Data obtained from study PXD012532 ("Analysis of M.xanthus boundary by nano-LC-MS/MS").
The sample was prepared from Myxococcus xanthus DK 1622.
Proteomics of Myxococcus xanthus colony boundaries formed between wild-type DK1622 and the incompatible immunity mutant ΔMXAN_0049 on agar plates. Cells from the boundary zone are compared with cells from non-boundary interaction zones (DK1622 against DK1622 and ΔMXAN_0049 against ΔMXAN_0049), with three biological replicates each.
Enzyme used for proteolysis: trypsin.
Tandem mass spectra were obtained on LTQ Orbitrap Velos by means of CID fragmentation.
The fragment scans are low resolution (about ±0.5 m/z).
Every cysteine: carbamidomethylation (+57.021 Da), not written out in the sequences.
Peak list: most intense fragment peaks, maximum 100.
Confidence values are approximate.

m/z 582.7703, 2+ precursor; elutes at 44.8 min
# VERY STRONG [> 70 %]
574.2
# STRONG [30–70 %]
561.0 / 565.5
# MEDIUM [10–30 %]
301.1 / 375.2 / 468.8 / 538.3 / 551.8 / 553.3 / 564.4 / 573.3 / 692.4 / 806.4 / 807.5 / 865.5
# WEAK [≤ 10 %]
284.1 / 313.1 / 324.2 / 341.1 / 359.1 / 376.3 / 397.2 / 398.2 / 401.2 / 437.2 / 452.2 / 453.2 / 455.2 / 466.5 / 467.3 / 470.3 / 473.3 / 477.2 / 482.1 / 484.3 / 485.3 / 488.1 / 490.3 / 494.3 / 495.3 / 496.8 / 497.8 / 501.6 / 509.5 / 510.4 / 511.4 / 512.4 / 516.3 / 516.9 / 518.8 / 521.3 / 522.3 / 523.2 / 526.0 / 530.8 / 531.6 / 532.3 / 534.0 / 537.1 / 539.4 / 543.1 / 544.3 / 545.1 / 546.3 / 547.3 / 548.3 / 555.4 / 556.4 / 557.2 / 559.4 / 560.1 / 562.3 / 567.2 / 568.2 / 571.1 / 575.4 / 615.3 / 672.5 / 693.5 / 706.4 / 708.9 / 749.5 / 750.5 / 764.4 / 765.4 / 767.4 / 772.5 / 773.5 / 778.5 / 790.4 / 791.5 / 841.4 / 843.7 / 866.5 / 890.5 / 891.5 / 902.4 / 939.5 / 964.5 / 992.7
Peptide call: GDGEGGPGYSIR (almost certain)
Mods: none | Precursor mass error: +4.6 ppm | Bond coverage: 6 of 11 | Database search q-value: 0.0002 | Neutral mass: 1163.526 Da | Residues the ladder does not order: G1-D2, G3-E4, P7-G8, S10-R12
Explained peaks: 375.2 [y3]; 538.3 [y4]; 692.4 [y6]; 749.5 [y7]; 806.4 [y8]; 496.8 [y10++]; 359.1 [b4]; 790.4 [b9]; 521.3 [y4-NH3]; 341.1 [b4-H2O]; 455.2 [b6-H2O]; 574.2 [precursor-H2O++]; 376.3 [y3 13C]; 693.5 [y6 13C]; 750.5 [y7 13C]; 791.5 [b9 13C]; 807.5 [y8 13C]